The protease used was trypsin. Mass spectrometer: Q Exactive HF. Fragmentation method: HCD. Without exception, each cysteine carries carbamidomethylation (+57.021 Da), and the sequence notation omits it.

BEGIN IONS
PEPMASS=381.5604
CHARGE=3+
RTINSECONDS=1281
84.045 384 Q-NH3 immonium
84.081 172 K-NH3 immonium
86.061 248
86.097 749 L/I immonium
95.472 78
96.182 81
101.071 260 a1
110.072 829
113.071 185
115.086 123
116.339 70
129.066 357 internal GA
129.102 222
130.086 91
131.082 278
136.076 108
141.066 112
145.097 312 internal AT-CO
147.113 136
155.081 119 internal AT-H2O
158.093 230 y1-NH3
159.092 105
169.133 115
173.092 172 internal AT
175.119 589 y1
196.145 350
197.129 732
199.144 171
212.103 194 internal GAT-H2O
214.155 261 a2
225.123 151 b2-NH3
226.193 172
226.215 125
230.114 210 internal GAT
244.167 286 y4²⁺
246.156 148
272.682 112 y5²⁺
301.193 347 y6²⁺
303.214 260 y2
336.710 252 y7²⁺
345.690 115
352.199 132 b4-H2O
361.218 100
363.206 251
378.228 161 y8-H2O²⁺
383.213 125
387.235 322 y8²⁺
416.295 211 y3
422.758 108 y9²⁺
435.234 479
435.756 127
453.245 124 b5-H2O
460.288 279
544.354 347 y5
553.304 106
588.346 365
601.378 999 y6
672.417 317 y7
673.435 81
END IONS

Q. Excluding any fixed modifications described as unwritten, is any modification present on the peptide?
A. No, there is none to report.

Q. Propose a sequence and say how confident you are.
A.
1. QIGATAGGAIKR | very strong, 99%

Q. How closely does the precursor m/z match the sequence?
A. The error is +2.3 ppm relative to the theoretical m/z of 381.5595.